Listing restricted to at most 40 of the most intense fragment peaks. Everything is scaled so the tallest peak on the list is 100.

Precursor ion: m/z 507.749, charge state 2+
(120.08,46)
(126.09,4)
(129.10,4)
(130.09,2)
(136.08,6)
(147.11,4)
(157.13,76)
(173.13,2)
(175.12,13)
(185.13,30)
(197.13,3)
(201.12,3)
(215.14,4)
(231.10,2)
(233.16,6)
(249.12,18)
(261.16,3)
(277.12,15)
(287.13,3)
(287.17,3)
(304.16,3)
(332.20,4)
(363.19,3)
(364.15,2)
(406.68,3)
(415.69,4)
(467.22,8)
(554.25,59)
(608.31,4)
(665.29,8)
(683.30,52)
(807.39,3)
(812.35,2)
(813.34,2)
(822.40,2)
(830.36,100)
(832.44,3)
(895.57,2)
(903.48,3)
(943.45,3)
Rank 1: ALFESYER
Confidence in the match: confident
Molecular formula: C46H67N11O15
Bonds covered: 7 of 7
Neutral mass: 1013.483 Da
Interpreted peaks: 830.36 [y6], 157.13 [a2], 554.25 [y4], 683.30 [y5], 120.08 [Imm-F], 185.13 [b2], 249.12 [int. FE-CO], 277.12 [int. FE], 175.12 [y1], 467.22 [y3], 665.29 [y5-H2O], 233.16 [int. LF-CO], 136.08 [Imm-Y], 332.20 [b3], 415.69 [y6²⁺], 261.16 [int. LF], 406.68 [y6-H2O²⁺], 304.16 [y2], 287.13 [y2-NH3], 943.45 [y7], 812.35 [y6-H2O], 813.34 [y6-NH3], 364.15 [int. FES]

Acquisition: The sample was digested using trypsin. Recorded with HCD fragmentation (instrument: Orbitrap Fusion).